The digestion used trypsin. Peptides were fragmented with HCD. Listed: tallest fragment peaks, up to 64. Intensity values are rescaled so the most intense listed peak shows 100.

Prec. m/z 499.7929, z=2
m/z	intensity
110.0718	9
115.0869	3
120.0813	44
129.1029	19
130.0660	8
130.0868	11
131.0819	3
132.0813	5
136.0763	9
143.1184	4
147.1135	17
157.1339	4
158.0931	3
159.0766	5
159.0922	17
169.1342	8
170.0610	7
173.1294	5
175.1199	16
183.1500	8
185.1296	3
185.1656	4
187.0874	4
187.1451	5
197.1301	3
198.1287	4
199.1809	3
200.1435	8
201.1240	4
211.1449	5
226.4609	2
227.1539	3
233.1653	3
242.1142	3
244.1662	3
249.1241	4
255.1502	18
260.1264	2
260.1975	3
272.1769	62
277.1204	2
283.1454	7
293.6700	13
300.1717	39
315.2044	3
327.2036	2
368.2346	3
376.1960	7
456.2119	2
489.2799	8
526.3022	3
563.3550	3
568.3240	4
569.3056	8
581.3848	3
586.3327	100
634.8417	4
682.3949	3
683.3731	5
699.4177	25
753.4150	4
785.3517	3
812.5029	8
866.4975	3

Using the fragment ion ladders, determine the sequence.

The neutral mass calculated from the precursor m/z 499.7929 and charge 2+ is 997.571 Da.

y ions in order from the C-terminus, measured from water plus a proton (19.018):
y1 175.1199: +156.1021 = R
y? 376.1960: +201.0761 = tentatively N + S, order unknown
y? 489.2799: +113.0839 = L/I
y? 586.3327: +97.0528 = P
y? 699.4177: +113.0850 = L/I
y? 812.5029: +113.0852 = L/I
Beyond the last y ion, up to the whole peptide (MH+): 186.08 = W

Putting the steps together: WLLPL<201.0761>R. This is not a full sequence. L stands for leucine or isoleucine, which have the same mass.

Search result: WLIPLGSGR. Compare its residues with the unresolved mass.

The gap of 201.0761 is GSG, calculated 201.075.
Peptide mass: 997.571 Da (calculated).

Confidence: 99%
Annotated peaks: 158.0931: y1-NH3; 159.0922: imm W; 175.1199: y1; 183.1500: int(IP-CO); 211.1449: int(IP); 272.1769: a2; 293.6700: y6(2+); 300.1717: b2; 376.1960: y4; 489.2799: y5; 568.3240: y6-H2O; 569.3056: y6-NH3; 586.3327: y6; 682.3949: y7-NH3; 699.4177: y7; 812.5029: y8